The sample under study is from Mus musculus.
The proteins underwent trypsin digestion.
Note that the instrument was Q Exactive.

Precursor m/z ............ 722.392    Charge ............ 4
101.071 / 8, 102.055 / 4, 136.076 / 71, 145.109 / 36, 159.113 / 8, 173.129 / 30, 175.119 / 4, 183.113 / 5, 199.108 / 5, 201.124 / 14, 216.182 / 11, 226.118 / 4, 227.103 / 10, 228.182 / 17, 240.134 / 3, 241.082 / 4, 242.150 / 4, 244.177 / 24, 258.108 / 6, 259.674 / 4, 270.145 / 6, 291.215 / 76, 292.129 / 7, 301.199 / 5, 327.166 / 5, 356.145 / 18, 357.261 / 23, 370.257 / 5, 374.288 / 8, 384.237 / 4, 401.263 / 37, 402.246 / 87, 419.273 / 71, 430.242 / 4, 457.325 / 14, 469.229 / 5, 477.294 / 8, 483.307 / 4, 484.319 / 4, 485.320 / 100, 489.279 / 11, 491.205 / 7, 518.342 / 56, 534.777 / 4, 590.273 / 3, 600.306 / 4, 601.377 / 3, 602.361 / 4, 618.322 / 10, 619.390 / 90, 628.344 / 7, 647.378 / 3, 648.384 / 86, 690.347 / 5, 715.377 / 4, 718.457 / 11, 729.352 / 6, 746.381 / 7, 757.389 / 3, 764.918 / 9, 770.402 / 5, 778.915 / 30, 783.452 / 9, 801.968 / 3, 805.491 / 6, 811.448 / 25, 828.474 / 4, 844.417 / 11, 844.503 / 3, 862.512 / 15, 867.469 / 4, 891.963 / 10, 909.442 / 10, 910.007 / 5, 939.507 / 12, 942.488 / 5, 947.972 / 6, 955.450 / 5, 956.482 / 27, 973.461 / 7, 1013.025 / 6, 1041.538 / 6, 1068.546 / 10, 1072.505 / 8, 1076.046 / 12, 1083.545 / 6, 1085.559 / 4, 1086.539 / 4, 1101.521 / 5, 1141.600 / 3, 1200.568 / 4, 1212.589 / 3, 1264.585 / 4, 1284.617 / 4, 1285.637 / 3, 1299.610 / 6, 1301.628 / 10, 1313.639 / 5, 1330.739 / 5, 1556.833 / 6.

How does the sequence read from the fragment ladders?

The uncharged mass of the precursor at m/z 722.392 (4+) is 2885.539 Da.

y series, reading in from the C-terminus, initial value water plus a proton (19.018):
y1 291.215: +272.197 = K(+144.10)
y2 419.273: +128.058 = Q
y3 518.342: +99.069 = V
y4 619.390: +101.048 = T
y5 718.457: +99.067 = V
y6 805.491: +87.034 = S
y7 862.512: +57.021 = G
y(n) 1330.739: +468.227 = a stretch that the mass alone does not identify
What remains between the final y ion and the whole peptide (MH+)? 1555.81 = a stretch that the mass alone does not identify

b series, N-terminal residue first, counted from a proton (1.007):
b1 244.177: +243.170 = V with the terminal +144.10
b2 357.261: +113.084 = L/I
b3 485.320: +128.059 = Q
b4 648.384: +163.064 = Y
b5 811.448: +163.064 = Y
b6 939.507: +128.059 = Q
b7 1068.546: +129.039 = E
b9 1284.617: +216.071 = possibly D + T, or E + S
b10 1556.833: +272.216 = K(+144.10)

Result: [iTRAQ4plex]-VLQYYQE<gap 216.071>K[iTRAQ4plex]<gap 468.227>GSVTVQK[iTRAQ4plex], incomplete where a mass is shown. Mass does not tell L from I, so L stands for either.

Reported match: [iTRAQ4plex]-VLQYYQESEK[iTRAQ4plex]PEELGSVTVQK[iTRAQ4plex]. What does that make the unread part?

SE weighs 216.075, for the gap of 216.071.
PEEL weighs 468.222, for the gap of 468.227.
Whole peptide: calculated 2885.539 Da, measured 2885.539.

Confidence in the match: 99%
Fragment matches:
Q immonium 101.071
E immonium 102.055
Y immonium 136.076
intact tag 145.109
internal-VT-28 173.129
internal-VT-18 183.113
internal-PE-28 199.108
internal-VT 201.124
a1 216.182
internal-PE 227.103
internal-LQ 242.150
b1 244.177
internal-QE 258.108
y3^2+ 259.674
y1 291.215
internal-QY 292.129
internal-PEE 356.145
b2 357.261
internal-K[iTRAQ4plex]P 370.257
y2-18 401.263
y2-17 402.246
y2 419.273
a3 457.325
internal-PEEL 469.229
b3 485.320
internal-SEK[iTRAQ4plex] 489.279
y3 518.342
y4-18 601.377
y4-17 602.361
internal-ESEK[iTRAQ4plex] 618.322
y4 619.390
internal-EK[iTRAQ4plex]PE 628.344
b4 648.384
y5 718.457
b10-17^2+ 770.402
b10^2+ 778.915
a5 783.452
y12^2+ 801.968
y6 805.491
b5 811.448
y7-18 844.503
y7 862.512
b12^2+ 891.963
y14^2+ 910.007
b6 939.507
b13-17^2+ 947.972
b13^2+ 956.482
b14^2+ 1013.025
b15^2+ 1041.538
b7 1068.546
b16-18^2+ 1076.046
b9 1284.617
y11 1330.739
b10 1556.833